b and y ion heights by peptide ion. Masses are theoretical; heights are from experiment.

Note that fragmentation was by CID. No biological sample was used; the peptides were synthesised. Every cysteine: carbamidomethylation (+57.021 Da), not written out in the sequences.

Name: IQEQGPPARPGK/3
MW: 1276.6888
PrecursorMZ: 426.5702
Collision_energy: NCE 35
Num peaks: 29
147.113 1 y1
151.097 1 y3++
204.134 1 y2
229.148 1 y4++
242.150 27 b2
301.187 3 y3
313.193 1 y6++
361.719 13 y7++
371.193 5 b3
390.230 19 y8++
454.259 8 y9++
457.288 1 y4
489.262 1 b9++
499.251 2 b4
518.780 100 y10++
528.325 2 y5
537.788 4 b10++
556.273 8 b5
566.299 2 b11++
582.810 52 y11++
625.378 12 y6
653.325 1 b6
722.431 1 y7
750.378 1 b7
779.452 5 y8
821.415 1 b8
907.511 1 y9
977.516 1 b9
1036.553 1 y10

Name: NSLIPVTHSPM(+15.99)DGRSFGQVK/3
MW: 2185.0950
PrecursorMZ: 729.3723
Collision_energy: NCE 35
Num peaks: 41
216.134 1 y4++
246.181 1 y2
315.166 13 b3
374.240 1 y3
411.235 1 y7++
428.250 6 b4
431.261 1 y4
439.746 4 y8++
475.259 1 b9++
497.259 1 y9++
525.303 1 b5
570.777 1 y10++
578.330 1 y5
597.303 1 b11++
619.303 1 y11++
654.816 1 b12++
662.819 3 y12++
665.362 1 y6
683.327 1 b13++
761.378 1 b14++
781.873 3 y14++
821.463 1 y7
831.407 1 y15++
862.478 1 b8
878.428 2 b16++
878.484 2 y8
879.933 100 y16++
936.475 12 y17++
949.510 1 b9
970.968 1 b18++
993.017 4 y18++
993.511 4 y9
1020.502 2 b19++
1036.533 1 y19++
1046.563 1 b10
1140.547 1 y10
1237.599 1 y11
1308.625 1 b12
1324.631 1 y12
1461.690 1 y13
1562.738 1 y14

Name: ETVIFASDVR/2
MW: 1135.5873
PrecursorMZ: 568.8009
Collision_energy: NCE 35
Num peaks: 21
175.119 2 y1
231.098 2 b2
274.145 9 y5++
274.187 9 y2
330.166 9 b3
389.214 10 y3
404.222 4 y7++
443.250 13 b4
453.756 3 y8++
476.246 33 y4
504.280 1 y9++
547.283 58 y5
590.318 5 b5
661.356 4 b6
694.352 100 y6
748.388 2 b7
807.436 27 y7
863.415 5 b8
906.504 9 y8
962.483 2 b9
1007.552 8 y9

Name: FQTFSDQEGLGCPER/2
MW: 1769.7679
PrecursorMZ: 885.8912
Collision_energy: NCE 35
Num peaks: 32
276.134 9 b2
304.162 1 y2
377.182 8 b3
394.690 1 y7++
401.214 55 y3
459.211 1 y8++
523.240 1 y9++
524.250 4 b4
561.245 33 y4
611.282 2 b5
618.266 100 y5
624.270 2 y11++
697.804 1 y12++
726.309 10 b6
731.350 14 y6
748.328 27 y13++
788.372 59 y7
854.368 9 b7
917.415 25 y8
983.411 16 b8
1040.432 3 b9
1045.473 26 y9
1153.516 27 b10
1160.500 22 y10
1210.537 12 b11
1247.532 45 y11
1370.568 28 b12
1394.600 25 y12
1467.621 1 b13
1495.648 39 y13
1596.663 5 b14
1623.707 1 y14

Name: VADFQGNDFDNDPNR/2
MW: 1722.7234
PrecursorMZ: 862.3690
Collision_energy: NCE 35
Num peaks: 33
286.140 5 b3
289.162 1 y2
386.215 62 y3
433.208 4 b4
439.194 1 y7++
496.707 1 y8++
501.242 16 y4
553.729 1 y9++
561.267 18 b5
582.239 1 y10++
615.284 20 y5
618.288 3 b6
646.269 9 y11++
719.803 27 y12++
730.311 32 y6
732.331 6 b7
777.316 20 y13++
812.835 6 y14++
847.358 12 b8
877.380 29 y7
992.407 25 y8
994.427 9 b9
1106.450 18 y9
1109.453 13 b10
1163.471 100 y10
1223.496 10 b11
1291.530 15 y11
1338.523 40 b12
1435.576 1 b13
1438.598 3 y12
1549.619 3 b14
1553.625 3 y13
1624.662 1 y14

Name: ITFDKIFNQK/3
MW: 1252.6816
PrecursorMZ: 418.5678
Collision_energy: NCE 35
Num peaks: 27
138.089 1 y2++
147.113 1 y1
195.111 1 y3++
215.139 9 b2
268.645 1 y4++
275.171 1 y2
303.168 1 b5++
325.187 1 y5++
359.710 1 b6++
362.207 1 b3
389.214 2 y3
389.235 2 y6++
433.245 1 b7++
446.748 3 y7++
477.234 1 b4
490.266 1 b8++
520.282 100 y8++
536.283 2 y4
554.295 1 b9++
570.806 37 y9++
605.329 1 b5
649.367 1 y5
718.413 1 b6
777.462 1 y6
865.482 1 b7
892.489 1 y7
979.525 1 b8

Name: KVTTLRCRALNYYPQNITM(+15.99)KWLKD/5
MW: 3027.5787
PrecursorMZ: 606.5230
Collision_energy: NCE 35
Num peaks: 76
188.116 1 y3++
228.171 2 b2
230.471 1 y5+++
262.140 17 y2
272.179 1 b5++
279.483 1 y6+++
281.155 1 y4++
287.165 1 b7+++
313.165 1 y7+++
329.218 2 b3
345.203 2 y5++
350.229 2 b6++
362.878 1 b9+++
375.224 7 y3
388.874 2 y9+++
400.573 2 b10+++
418.720 5 y6++
430.245 1 b7++
430.266 1 b4
431.560 2 y10+++
438.587 3 b11+++
463.911 17 y11+++
469.244 14 y7++
492.942 22 b12+++
508.295 4 b8++
518.266 7 y12+++
525.786 14 y8++
543.350 20 b5
547.296 61 b13+++
561.303 27 y4
572.620 8 y13+++
579.647 22 b14+++
582.808 13 y9++
610.635 2 y14+++
646.837 4 y10++
648.329 3 y15+++
657.377 15 b11++
660.348 100 b16+++
689.398 18 y5
695.363 91 y11++
698.042 22 b17+++
724.042 5 y17+++
731.725 20 b18+++
738.909 52 b12++
776.895 5 y12++
777.385 9 y18+++
780.737 7 b19+++
820.440 85 b13++
823.435 15 b20+++
829.419 4 y19+++
836.433 22 y6
858.427 9 y13++
859.482 6 b7
868.967 14 b14++
885.461 25 b21+++
900.796 1 y21+++
915.448 3 y14++
932.996 31 b15++
934.479 13 y22+++
937.481 60 y7
967.502 2 y23+++
990.018 19 b16++
1007.509 1 y16++
1015.583 2 b8
1046.560 6 b17++
1050.565 4 y8
1085.559 1 y17++
1097.083 2 b18++
1164.608 3 y9
1165.575 3 y18++
1170.601 2 b19++
1199.704 1 b10
1234.649 1 b20++
1243.625 1 y19++
1292.667 1 y10
1327.688 1 b21++

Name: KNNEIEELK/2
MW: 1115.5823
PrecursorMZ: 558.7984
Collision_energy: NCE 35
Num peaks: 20
243.145 6 b2
260.197 45 y2
300.161 1 b5++
316.187 1 y5++
357.188 2 b3
364.682 1 b6++
389.239 11 y3
429.204 1 b7++
437.729 1 y7++
486.231 6 b4
494.751 1 y8++
518.282 13 y4
599.315 7 b5
631.366 21 y5
728.357 15 b6
760.409 8 y6
857.400 70 b7
874.452 27 y7
970.484 27 b8
988.495 100 y8

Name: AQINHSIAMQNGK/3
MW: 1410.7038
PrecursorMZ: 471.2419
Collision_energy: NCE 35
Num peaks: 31
147.113 1 y1
200.103 39 b2
204.134 1 y2
223.622 1 y4++
282.648 1 b5++
289.142 8 y5++
313.187 6 b3
318.177 5 y3
324.660 1 y6++
326.164 7 b6++
382.706 33 b7++
424.718 2 y8++
427.230 1 b4
446.236 24 y4
493.248 12 y9++
547.774 4 b10++
550.269 39 y10++
564.289 3 b5
577.276 38 y5
604.796 1 b11++
633.306 4 b12++
648.313 100 y6
651.321 12 b6
670.841 8 y12++
761.397 6 y7
764.405 22 b7
835.442 8 b8
848.429 4 y8
966.483 1 b9
985.488 1 y9
1094.541 1 b10

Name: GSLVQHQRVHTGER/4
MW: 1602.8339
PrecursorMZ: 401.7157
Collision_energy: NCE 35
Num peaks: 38
145.061 41 b2
175.119 10 y1
181.095 1 y3++
200.435 1 y5+++
231.619 33 y4++
258.145 21 b3
285.491 1 y7+++
302.835 6 b8+++
304.162 6 y2
311.669 4 b6++
328.177 14 y8+++
335.858 1 b9+++
349.683 3 y6++
357.213 22 b4
375.698 20 b7++
381.544 25 b10+++
415.227 9 b11+++
416.550 100 y10+++
427.733 7 y7++
453.749 5 b8++
462.231 18 y4
477.248 25 b13+++
485.272 5 b5
491.762 30 y8++
503.283 11 b9++
516.278 24 y13+++
560.292 25 y9++
571.812 49 b10++
599.290 3 y5
622.331 4 b6
622.336 4 b11++
624.321 23 y10++
673.855 2 y11++
698.358 1 y6
715.368 1 b13++
750.389 1 b7
773.914 1 y13++
1005.559 1 b9

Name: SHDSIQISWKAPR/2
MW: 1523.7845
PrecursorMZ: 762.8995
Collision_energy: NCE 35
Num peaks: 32
225.098 10 b2
272.172 14 y2
340.125 18 b3
343.209 27 y3
391.196 1 b7++
427.157 18 b4
429.253 1 y7++
471.304 17 y4
493.283 2 y8++
540.241 18 b5
549.825 1 y9++
591.799 2 b10++
593.341 19 y10++
627.317 2 b11++
650.854 46 y11++
657.383 29 y5
668.300 33 b6
675.844 1 b12++
719.383 25 y12++
744.415 81 y6
781.384 31 b7
857.499 54 y7
868.416 14 b8
985.558 100 y8
1054.495 13 b9
1098.642 22 y9
1182.590 19 b10
1185.674 47 y10
1253.627 14 b11
1300.701 51 y11
1350.680 2 b12
1437.760 1 y12

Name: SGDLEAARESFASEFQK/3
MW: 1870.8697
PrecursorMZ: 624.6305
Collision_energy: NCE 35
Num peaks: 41
260.088 21 b3
275.171 1 y2
276.145 2 y4++
319.661 1 y5++
355.179 6 y6++
373.172 14 b4
400.698 8 b8++
422.240 10 y3
428.714 14 y7++
465.220 11 b9++
472.230 3 y8++
502.214 20 b5
508.736 51 b10++
551.282 16 y4
573.251 79 b6
582.270 58 b11++
614.801 17 y10++
617.789 15 b12++
638.314 58 y5
644.289 7 b7
650.320 36 y11++
661.305 13 b13++
685.839 85 y12++
709.352 95 y6
725.826 9 b14++
750.360 100 y13++
799.360 5 b15++
800.390 5 b8
806.902 42 y14++
856.420 37 y7
863.389 40 b16++
864.415 43 y15++
892.926 4 y16++
929.432 6 b9
943.452 6 y8
1016.464 11 b10
1072.495 3 y9
1163.533 3 b11
1234.570 1 b12
1321.602 1 b13
1450.645 1 b14

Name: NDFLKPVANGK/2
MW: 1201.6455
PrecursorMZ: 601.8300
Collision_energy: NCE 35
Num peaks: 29
204.134 3 y2
230.077 8 b2
293.171 1 y6++
309.666 1 b5++
318.177 6 y3
357.219 5 y7++
358.192 1 b6++
377.146 69 b3
389.214 8 y4
407.727 1 b7++
413.761 2 y8++
443.245 1 b8++
487.295 45 y9++
488.283 23 y5
490.230 18 b4
500.267 1 b9++
528.777 2 b10++
544.809 14 y10++
585.336 100 y6
618.325 1 b5
713.430 49 y7
715.377 1 b6
814.446 6 b7
826.515 33 y8
885.483 6 b8
973.583 8 y9
999.526 6 b9
1056.547 6 b10
1088.610 1 y10

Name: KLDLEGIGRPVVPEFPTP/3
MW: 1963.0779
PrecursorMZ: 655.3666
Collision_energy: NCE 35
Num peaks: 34
217.118 1 y2
242.186 1 b2
300.174 1 b5++
314.171 7 y3
328.684 1 b6++
357.213 1 b3
385.226 1 b7++
461.239 1 y4
470.297 1 b4
491.788 3 b9++
540.314 1 b10++
589.848 2 b11++
590.282 2 y5
599.340 1 b5
639.382 19 b12++
683.380 1 y13++
687.335 4 y6
752.430 11 b14++
769.445 1 b7
786.403 1 y7
804.443 1 y15++
825.964 96 b15++
826.467 95 b8
874.491 6 b16++
885.472 1 y8
918.499 1 y17++
925.015 100 b17++
982.524 1 y9
982.568 1 b9
1079.621 1 b10
1138.625 1 y10
1178.689 1 b11
1277.758 1 b12
1503.853 1 b14